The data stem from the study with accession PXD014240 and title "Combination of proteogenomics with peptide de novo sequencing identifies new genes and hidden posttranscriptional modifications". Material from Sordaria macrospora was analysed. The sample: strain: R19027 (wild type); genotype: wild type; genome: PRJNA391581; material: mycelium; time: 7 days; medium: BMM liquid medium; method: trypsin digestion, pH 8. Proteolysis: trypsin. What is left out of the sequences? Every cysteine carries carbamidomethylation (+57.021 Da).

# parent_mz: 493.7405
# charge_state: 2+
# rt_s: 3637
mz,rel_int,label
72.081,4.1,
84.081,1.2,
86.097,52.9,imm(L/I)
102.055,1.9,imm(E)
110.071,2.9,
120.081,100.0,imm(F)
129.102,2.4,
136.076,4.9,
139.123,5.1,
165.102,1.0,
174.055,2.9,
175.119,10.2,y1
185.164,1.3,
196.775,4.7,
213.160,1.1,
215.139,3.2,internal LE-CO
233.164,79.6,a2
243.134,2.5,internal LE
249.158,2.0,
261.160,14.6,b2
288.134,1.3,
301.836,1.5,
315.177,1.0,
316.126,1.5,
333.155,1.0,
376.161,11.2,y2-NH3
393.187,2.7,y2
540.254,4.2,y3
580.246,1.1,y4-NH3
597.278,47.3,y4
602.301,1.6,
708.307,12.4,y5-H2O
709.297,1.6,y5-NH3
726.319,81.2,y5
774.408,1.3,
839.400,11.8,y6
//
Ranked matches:
* FLEGFW(+31.99)R - strong, 90%
Modifications: dioxidation on W6; Precursor error: +0.7 ppm; Explained intensity: 91%; Organism: Sordaria macrospora; Measured neutral mass: 985.466 Da; Order not fixed by the main ion series: none